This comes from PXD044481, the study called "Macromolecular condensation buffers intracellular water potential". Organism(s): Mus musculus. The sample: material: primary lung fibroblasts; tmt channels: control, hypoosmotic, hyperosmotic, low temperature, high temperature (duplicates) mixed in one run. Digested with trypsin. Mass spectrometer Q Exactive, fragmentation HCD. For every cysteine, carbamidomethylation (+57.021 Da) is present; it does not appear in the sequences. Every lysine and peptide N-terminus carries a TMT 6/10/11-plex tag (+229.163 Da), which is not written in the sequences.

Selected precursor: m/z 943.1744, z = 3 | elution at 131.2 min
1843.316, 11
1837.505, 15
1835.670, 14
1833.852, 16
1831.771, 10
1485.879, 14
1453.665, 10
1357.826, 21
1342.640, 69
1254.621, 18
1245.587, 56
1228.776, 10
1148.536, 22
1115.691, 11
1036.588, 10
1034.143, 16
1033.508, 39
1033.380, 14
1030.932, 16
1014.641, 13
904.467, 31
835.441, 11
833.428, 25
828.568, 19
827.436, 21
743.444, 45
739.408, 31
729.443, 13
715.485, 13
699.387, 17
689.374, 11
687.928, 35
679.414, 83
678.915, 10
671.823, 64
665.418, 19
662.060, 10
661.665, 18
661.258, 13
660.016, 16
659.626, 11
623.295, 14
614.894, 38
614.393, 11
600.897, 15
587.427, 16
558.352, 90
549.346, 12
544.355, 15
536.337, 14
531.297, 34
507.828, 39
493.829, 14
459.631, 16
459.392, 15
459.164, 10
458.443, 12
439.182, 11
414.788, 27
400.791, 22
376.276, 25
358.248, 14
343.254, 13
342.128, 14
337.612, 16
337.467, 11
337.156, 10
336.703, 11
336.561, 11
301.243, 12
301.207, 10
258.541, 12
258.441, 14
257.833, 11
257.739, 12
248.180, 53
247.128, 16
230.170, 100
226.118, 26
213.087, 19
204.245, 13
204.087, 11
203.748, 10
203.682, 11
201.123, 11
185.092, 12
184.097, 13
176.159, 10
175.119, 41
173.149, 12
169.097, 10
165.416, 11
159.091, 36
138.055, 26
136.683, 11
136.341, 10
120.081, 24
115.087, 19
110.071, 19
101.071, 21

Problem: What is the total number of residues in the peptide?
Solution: It contains 21 residues.

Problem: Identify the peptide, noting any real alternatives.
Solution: KQIWTLEQPPDEAGSAAVCLR 0.99

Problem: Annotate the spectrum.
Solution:
230.170 → intact tag
558.352 → b5(2+)
679.414 → b7(2+)
1342.640 → y13
671.823 → y13(2+)
1245.587 → y12
743.444 → b8(2+)
175.119 → y1
507.828 → b4(2+)
1033.508 → y10
614.894 → b6(2+)
159.091 → imm. W
904.467 → y9
414.788 → b3(2+)
226.118 → internal QP
833.428 → y8
1148.536 → y11
1357.826 → b7
101.071 → imm. Q
828.568 → b3
213.087 → internal PD
587.427 → b1
1485.879 → b8
358.248 → b2(2+)
342.128 → internal PDE
623.295 → y12(2+)
1014.641 → b4
715.485 → b2
549.346 → b5-H2O(2+)
185.092 → internal PD-CO
439.182 → internal PPDE
689.374 → y6
1115.691 → b5
1228.776 → b6
1453.665 → y14-NH3

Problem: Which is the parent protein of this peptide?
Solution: Fascin (Fscn1, Q61553), residues 43 to 63.

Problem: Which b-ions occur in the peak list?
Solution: b1, b2, b3, b4, b5, b6, b7 and b8.